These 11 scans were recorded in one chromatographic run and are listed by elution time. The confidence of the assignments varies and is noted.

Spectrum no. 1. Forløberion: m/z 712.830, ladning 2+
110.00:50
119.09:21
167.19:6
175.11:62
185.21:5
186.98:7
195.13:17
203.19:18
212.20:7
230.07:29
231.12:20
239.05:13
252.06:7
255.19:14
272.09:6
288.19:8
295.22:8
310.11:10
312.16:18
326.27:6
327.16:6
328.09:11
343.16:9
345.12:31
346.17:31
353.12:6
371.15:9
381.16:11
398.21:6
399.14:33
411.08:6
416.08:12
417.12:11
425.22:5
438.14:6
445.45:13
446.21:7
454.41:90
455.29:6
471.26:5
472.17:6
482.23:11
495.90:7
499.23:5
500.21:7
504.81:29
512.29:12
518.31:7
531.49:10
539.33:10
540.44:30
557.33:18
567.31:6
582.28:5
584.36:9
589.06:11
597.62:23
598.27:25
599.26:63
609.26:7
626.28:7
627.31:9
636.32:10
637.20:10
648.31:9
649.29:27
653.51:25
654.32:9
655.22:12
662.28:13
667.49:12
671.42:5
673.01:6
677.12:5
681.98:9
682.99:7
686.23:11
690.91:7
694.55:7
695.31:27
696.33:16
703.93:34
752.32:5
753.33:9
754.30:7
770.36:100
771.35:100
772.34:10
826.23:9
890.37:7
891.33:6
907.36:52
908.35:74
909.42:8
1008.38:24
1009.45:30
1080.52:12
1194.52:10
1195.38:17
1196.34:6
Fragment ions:
y(1): 175.11
y(2): 312.16
y(3): 399.14
y(4): 512.29
y(5): 599.26
y(7): 771.35
y(8): 908.35
y(9): 1009.45
y(10): 1080.52
y(11): 1195.38
y(11)^2+: 598.27
y(12)^2+: 662.28
b(2): 230.07
b(3): 345.12
b(4): 416.08
b(8): 826.23
b(11)^2+: 557.33
y(3)-18: 381.16
y(5)-17: 582.28
y(7)-18: 753.33
y(8)-18: 890.37
b(2)-18: 212.20
b(3)-18: 327.16
b(3)-17: 328.09
b(4)-18: 398.21
b(5)-18: 499.23
b(5)-17: 500.21
b(6)-18: 636.32
b(10)-18: 1008.38
a(6): 626.28
prec-18^2+: 703.93
immonium H: 110.00
y(7) 13C: 772.34
y(8) 13C: 909.42
y(11) 13C: 1196.34
Possible sequences: {"TQDATHGN(deam)SLSHR": "95%"}
Share of listed intensity explained: 46%; Bond coverage: 11 of 12; Order not fixed by the main ion series: G7-N8

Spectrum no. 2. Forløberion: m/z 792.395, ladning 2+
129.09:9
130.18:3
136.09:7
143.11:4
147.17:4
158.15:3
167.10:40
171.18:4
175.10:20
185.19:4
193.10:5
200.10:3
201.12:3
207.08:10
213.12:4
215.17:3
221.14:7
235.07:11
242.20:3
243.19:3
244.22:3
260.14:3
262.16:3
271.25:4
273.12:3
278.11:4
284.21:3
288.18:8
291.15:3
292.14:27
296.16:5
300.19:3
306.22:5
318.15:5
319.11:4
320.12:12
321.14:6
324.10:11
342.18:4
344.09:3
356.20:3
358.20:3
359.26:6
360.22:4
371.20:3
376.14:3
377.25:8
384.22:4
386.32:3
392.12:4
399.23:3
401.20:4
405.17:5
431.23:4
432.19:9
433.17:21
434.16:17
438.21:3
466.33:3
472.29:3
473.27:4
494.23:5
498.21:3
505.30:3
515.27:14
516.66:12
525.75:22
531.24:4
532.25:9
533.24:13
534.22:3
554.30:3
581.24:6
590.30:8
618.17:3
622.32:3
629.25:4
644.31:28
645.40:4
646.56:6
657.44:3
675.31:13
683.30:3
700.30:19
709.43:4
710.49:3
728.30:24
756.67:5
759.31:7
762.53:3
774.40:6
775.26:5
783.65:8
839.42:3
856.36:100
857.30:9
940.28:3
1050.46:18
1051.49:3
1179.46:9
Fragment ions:
y(1): 175.10
y(2): 288.18
y(3): 359.26
y(5): 515.27
y(6): 644.31
y(7): 759.31
y(8): 856.36
y(9): 1050.46
y(9)^2+: 525.75
y(10): 1179.46
y(10)^2+: 590.30
y(12)^2+: 675.31
b(2): 235.07
b(3): 292.14
b(4): 405.17
b(5): 534.22
b(6): 728.30
b(8): 940.28
y(3)-17: 342.18
y(5)-17: 498.21
a(2): 207.08
a(4): 377.25
a(6): 700.30
prec-18^2+: 783.65
immonium Y: 136.09
y(6) 13C: 645.40
y(8) 13C: 857.30
Possible sequences: {"AYGIEH(cam)PDEGVALR": "75%"}

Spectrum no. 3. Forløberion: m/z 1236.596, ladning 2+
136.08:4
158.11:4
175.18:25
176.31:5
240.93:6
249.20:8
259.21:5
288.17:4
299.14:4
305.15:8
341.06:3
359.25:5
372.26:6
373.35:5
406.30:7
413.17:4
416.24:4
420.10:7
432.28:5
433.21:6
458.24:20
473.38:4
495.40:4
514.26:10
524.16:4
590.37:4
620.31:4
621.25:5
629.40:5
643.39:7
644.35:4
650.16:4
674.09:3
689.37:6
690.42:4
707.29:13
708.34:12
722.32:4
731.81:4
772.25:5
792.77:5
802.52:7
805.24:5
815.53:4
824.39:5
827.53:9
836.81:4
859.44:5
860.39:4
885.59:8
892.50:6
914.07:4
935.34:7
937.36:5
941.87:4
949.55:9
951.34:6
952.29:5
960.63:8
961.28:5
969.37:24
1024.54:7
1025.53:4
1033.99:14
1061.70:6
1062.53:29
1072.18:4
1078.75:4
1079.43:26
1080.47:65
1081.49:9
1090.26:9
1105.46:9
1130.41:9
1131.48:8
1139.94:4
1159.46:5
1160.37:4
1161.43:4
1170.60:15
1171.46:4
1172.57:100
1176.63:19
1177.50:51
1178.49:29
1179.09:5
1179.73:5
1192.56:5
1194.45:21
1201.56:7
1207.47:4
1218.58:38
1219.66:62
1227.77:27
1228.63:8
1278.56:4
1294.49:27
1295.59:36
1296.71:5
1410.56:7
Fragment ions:
y(1): 175.18
y(5): 620.31
y(6): 707.29
y(8): 937.36
y(9): 1024.54
y(12): 1295.59
y(13): 1410.56
y(17)^2+: 969.37
y(18)^2+: 1033.99
b(3): 406.30
b(8): 1062.53
b(9): 1177.50
y(1)-17: 158.11
y(2)-17: 305.15
y(3)-18: 432.28
y(3)-17: 433.21
y(6)-18: 689.37
y(12)-17: 1278.56
y(17)-18^2+: 960.63
b(2)-18: 259.21
b(9)-18: 1159.46
a(2): 249.20
a(5): 621.25
prec-18^2+: 1227.77
y(9) 13C: 1025.53
b(9)-18 13C: 1160.37
b(9) 13C: 1178.49
y(12) 13C: 1296.71
Possible sequences: {"YLEENREKDGVN(deam)STESGLQFR": "70%", "YLEENREKDGVNSTESGLQFR via the M+1 peak": "20%"}
Either deamidation, or the instrument picked a heavier isotope.

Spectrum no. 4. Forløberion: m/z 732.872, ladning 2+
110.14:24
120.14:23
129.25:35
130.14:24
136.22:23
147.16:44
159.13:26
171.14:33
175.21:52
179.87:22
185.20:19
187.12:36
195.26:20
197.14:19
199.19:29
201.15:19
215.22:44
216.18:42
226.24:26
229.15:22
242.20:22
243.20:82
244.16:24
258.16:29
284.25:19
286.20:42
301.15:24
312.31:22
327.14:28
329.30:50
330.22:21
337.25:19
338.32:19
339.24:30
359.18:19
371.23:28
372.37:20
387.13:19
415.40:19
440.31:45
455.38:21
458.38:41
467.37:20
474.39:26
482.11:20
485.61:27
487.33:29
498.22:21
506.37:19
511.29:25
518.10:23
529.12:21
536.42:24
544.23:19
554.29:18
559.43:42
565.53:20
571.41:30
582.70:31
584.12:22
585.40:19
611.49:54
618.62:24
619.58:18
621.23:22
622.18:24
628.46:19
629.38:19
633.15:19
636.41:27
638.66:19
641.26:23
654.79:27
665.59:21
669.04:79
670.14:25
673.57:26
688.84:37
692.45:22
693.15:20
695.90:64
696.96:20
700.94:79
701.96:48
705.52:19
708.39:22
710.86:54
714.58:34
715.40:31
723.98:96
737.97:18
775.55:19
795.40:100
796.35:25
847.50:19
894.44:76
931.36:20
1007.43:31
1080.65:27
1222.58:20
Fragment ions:
y(1): 147.16
y(3): 371.23
y(4): 458.38
y(5): 621.23
y(6): 708.39
y(7): 795.40
y(8): 894.44
y(11): 1222.58
b(2): 243.20
b(3): 330.22
b(5): 571.41
b(2)-17: 226.24
b(5)-17: 554.29
a(2): 215.22
b(4)-18 or y(4)-18: 440.31
y(9) or b(9): 1007.43
prec-18^2+: 723.98
immonium H: 110.14
immonium Y: 136.22
y(7) 13C: 796.35
Possible sequences: {"IQ(deam)SQLVSSYSHSK": "95%"}
Share of listed intensity explained: 27%; Bond coverage: 9 of 12; Order not fixed by the main ion series: I1-Q2, Q4-L5, H11-S12

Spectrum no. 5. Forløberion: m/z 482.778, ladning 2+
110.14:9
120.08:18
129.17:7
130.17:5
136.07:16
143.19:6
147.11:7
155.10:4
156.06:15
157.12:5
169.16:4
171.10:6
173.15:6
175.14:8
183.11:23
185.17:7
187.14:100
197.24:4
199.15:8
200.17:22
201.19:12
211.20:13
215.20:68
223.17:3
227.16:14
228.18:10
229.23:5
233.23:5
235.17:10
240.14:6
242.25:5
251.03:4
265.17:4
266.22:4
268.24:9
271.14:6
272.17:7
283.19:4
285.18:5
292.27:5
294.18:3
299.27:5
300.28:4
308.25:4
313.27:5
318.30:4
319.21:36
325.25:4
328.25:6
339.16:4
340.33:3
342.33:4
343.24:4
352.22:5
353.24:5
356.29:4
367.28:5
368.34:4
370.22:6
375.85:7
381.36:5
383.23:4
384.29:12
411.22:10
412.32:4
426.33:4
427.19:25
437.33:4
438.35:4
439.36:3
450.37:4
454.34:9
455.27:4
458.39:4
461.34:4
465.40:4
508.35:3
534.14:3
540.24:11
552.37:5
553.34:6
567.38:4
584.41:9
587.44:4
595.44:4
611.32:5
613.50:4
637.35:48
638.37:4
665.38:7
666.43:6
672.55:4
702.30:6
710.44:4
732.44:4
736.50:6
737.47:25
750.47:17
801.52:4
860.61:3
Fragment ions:
y(1): 156.06
y(2): 227.16
y(3): 370.22
y(4): 427.19
y(5): 540.24
y(6): 637.35
y(6)^2+: 319.21
y(7): 750.47
b(2): 215.20
b(3): 328.25
b(6): 595.44
y(3)-18: 352.22
y(7)-18: 732.44
b(2)-18: 197.24
a(2): 187.14
immonium H: 110.14
y(6) 13C: 638.37
Possible sequences: {"TILPIGE(me)AH": "90%"}
Share of listed intensity explained: 42%; Bond coverage: 7 of 8; Order not fixed by the main ion series: T1-I2

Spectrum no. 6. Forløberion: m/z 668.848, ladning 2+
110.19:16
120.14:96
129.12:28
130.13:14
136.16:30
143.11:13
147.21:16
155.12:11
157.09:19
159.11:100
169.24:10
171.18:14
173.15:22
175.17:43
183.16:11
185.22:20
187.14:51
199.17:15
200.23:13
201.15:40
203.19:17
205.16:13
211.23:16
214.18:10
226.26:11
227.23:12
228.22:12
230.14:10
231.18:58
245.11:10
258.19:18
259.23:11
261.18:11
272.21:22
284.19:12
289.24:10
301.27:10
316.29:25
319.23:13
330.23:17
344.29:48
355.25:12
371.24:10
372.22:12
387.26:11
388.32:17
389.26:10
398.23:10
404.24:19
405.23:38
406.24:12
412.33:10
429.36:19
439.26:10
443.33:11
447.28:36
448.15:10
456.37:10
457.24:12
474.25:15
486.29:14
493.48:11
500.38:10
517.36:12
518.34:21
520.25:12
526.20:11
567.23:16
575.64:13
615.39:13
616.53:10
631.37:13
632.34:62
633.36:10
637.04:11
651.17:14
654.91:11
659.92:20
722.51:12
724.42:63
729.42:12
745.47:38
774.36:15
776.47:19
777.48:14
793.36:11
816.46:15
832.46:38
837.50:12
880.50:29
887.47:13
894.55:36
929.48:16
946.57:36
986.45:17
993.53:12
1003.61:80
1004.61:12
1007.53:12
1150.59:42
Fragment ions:
y(1): 175.17
y(3): 405.23
y(4): 518.34
y(5): 632.34
y(6): 745.47
y(7): 832.46
y(8): 946.57
y(9): 1003.61
y(10): 1150.59
b(2): 187.14
y(1)-18: 157.09
y(3)-18: 387.26
y(5)-17: 615.39
y(8)-17: 929.48
b(3)-18: 316.29
a(2): 159.11
prec-18^2+: 659.92
immonium F: 120.14
y(3) 13C: 406.24
y(5) 13C: 633.36
y(9) 13C: 1004.61
Possible sequences: {"SVFGNSLNITQ(deam)R": "75%", "SVFGNSLN(deam)ITQR": "25%"}
Localization is not certain.

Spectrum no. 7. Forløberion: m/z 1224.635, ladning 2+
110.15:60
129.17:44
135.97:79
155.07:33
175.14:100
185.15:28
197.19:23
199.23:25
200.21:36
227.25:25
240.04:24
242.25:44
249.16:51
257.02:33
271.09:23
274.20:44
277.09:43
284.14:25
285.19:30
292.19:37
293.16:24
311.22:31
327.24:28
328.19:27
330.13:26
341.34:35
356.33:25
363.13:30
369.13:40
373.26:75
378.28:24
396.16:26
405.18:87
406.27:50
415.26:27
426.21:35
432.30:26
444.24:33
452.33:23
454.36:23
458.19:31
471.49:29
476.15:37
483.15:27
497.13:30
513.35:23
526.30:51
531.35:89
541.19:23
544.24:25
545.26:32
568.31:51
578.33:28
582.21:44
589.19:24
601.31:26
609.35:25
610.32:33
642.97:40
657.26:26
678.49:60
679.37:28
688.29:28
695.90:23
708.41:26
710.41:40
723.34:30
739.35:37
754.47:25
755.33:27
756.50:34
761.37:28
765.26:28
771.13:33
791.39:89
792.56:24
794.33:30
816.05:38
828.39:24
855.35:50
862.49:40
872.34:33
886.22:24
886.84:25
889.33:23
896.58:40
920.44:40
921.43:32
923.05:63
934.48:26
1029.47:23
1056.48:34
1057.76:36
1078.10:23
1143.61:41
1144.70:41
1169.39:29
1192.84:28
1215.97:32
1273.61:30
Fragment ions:
y(1): 175.14
y(2): 274.20
y(3): 373.26
y(4): 444.24
y(5): 531.35
y(6): 678.49
y(7): 791.39
y(8): 920.44
y(9): 1057.76
y(11): 1273.61
y(14)^2+: 816.05
y(16)^2+: 923.05
b(2): 277.09
b(3): 405.18
b(4): 476.15
y(3)-17: 356.33
y(4)-18: 426.21
y(5)-18: 513.35
b(4)-18: 458.19
b(6)-17: 688.29
b(9)-18: 1029.47
a(2): 249.16
prec-18^2+: 1215.97
immonium H: 110.15
immonium Y: 135.97
y(6) 13C: 679.37
y(7) 13C: 792.56
Possible sequences: {"LYQAQTLTQQESHQ(deam)LFSAVVR": "95%"}
Share of listed intensity explained: 37%; Bond coverage: 15 of 20; Order not fixed by the main ion series: L1-Y2, T6-L7, T8-Q10, E11-S12

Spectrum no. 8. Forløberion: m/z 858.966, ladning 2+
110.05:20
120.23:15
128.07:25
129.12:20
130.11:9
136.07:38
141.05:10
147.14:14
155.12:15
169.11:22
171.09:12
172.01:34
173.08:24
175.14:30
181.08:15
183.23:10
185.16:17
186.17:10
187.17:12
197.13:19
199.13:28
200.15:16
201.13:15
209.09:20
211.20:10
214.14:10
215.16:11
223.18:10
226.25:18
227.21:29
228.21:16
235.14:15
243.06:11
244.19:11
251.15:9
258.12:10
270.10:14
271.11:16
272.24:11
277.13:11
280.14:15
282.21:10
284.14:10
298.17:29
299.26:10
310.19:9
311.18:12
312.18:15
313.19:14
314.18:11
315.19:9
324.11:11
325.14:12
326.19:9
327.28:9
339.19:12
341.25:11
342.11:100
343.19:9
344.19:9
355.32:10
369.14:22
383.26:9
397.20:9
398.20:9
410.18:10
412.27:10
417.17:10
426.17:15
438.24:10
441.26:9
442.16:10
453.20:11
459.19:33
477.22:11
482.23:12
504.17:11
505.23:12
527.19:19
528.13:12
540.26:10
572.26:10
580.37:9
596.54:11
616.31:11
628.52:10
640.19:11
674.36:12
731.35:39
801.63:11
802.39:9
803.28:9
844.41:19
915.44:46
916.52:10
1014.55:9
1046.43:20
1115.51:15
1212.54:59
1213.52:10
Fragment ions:
y(1): 175.14
y(3): 417.17
y(4): 504.17
y(6): 674.36
y(7): 731.35
y(8): 844.41
y(9): 915.44
y(10): 1014.55
y(11): 1115.51
y(12): 1212.54
b(2): 227.21
b(3): 342.11
b(4): 505.23
b(7): 802.39
b(2)-18: 209.09
b(3)-18: 324.11
a(1): 128.07
a(2): 199.13
a(4): 477.22
immonium Y: 136.07
y(9) 13C: 916.52
Possible sequences: {"(ac)-LADYPTVAIGGISLER": "80%"}

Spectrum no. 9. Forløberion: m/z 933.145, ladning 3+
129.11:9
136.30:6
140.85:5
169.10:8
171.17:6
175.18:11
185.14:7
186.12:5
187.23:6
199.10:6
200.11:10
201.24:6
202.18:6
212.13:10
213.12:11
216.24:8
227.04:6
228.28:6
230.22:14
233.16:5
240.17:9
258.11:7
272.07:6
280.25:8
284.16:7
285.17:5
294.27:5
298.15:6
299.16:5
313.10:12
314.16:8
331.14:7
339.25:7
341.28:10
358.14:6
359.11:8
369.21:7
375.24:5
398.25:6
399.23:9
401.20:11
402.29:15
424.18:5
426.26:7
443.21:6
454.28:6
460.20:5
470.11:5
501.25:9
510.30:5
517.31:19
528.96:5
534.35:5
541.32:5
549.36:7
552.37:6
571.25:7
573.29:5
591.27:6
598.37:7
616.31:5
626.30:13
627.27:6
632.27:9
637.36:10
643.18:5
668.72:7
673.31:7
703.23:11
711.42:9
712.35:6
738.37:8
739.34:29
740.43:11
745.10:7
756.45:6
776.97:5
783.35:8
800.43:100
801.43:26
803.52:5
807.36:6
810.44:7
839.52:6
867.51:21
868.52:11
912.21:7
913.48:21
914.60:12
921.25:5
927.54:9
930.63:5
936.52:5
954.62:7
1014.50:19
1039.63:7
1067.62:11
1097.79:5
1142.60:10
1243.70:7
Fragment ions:
y(1): 175.18
y(3): 402.29
y(4): 517.31
y(5): 632.27
y(6): 703.23
y(7): 800.43
y(7)^2+: 401.20
y(8): 913.48
y(9): 1014.50
y(10): 1142.60
y(11): 1243.70
b(3): 399.23
b(3)^2+: 200.11
b(5): 626.30
b(6): 739.34
b(7): 867.51
b(8): 954.62
b(9): 1067.62
b(9)^2+: 534.35
y(7)-17: 783.35
b(8)-18: 936.52
a(1): 129.11
a(6): 711.42
b(5) 13C: 627.27
b(6) 13C: 740.43
y(7) 13C: 801.43
b(7) 13C: 868.52
y(8) 13C: 914.60
Possible sequences: {"RLENLLQSINDEQTQTLPADDLNR via the M+1 peak": "99%"}
Share of listed intensity explained: 47%; Bond coverage: 16 of 23; Order not fixed by the main ion series: R1-E3, N4-L5, N10-Q13, L22-N23

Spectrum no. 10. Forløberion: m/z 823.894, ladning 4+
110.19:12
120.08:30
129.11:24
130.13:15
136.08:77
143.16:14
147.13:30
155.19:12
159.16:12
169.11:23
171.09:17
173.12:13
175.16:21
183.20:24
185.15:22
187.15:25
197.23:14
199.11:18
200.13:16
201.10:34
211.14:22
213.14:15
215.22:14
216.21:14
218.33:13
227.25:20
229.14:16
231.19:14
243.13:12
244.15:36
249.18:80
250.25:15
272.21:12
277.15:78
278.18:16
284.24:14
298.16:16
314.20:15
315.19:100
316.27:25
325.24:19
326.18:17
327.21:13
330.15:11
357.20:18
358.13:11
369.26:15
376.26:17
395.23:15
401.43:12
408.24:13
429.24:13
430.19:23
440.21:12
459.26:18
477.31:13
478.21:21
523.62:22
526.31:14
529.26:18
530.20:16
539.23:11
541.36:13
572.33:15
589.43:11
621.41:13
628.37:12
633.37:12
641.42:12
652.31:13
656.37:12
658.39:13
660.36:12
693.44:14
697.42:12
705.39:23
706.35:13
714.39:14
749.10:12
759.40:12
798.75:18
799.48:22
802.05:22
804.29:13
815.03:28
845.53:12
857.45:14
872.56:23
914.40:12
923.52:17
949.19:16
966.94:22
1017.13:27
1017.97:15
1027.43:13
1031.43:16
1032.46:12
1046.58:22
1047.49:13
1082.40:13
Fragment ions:
y(1): 147.13
y(3): 315.19
y(4): 430.19
y(5): 529.26
y(10): 1031.43
y(14)^2+: 798.75
y(15)^2+: 872.56
y(18)^2+: 1017.13
b(2): 277.15
b(3): 376.26
b(4): 477.31
b(6): 705.39
y(1)-18: 129.11
y(2)-17: 201.10
y(3)-17: 298.16
b(4)-18: 459.26
b(5)-18: 572.33
a(2): 249.18
immonium F: 120.08
immonium Y: 136.08
immonium W: 159.16
b(6) 13C: 706.35
y(10) 13C: 1032.46
Possible sequences: {"YLVTIDPLNTETSTFWQNHGESNDVDPAK via the M+1 peak": "70%", "YLVTIDPLNTETSTFWQNHGESN(deam)DVDPAK": "15%", "YLVTIDPLNTETSTFWQN(deam)HGESNDVDPAK": "5%", "YLVTIDPLNTETSTFWQ(deam)NHGESNDVDPAK": "5%"}
Either deamidation, or the instrument picked a heavier isotope.

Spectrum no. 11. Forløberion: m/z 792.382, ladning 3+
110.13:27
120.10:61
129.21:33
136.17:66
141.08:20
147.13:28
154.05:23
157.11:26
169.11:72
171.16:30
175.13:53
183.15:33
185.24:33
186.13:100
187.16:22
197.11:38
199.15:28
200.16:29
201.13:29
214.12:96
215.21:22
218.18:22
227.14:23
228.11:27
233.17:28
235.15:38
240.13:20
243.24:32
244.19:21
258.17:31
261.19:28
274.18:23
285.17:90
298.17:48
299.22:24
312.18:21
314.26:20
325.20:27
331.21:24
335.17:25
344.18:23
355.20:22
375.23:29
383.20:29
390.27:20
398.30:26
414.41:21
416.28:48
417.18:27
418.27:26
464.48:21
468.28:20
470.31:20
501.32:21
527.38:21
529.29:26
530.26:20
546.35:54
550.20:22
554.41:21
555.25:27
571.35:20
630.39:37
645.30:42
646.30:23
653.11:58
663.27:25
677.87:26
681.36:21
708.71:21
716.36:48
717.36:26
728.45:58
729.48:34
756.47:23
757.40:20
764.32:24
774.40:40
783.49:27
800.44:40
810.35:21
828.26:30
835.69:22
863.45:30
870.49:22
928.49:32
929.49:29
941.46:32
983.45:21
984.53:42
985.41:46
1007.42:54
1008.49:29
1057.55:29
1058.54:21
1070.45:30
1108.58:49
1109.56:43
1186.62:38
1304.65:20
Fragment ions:
y(1): 175.13
y(3)^2+: 197.11
y(10): 984.53
b(2): 285.17
b(4)^2+: 243.24
b(7): 800.44
b(9): 928.49
y(1)-18: 157.11
y(3)-18: 375.23
b(4)-17: 468.28
b(7)-17: 783.49
a(3) or b(6)^2+: 344.18
b(3)-17 or y(7)^2+: 355.20
immonium F: 120.10
Possible sequences: {"QRSLDSLAGMATSAFGAGTSAAM(ox)R via the M+2 peak": "40%", "QRSLDSLAGM(ox)ATSAFGAGTSAAMR via the M+2 peak": "35%"}
Localization is not certain.

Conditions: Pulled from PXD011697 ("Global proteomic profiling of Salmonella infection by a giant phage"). Sampled organism(s): Salmonella phage SPN3US. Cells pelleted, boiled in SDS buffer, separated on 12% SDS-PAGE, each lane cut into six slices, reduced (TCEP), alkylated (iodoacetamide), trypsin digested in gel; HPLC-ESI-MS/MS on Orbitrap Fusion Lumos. Experimental condition: material: cells; medium: M9CA medium with glucose. Digest: trypsin. The mass spectrometer was Orbitrap Fusion Lumos. Low-resolution MS/MS; allow 0.5 m/z on fragment masses.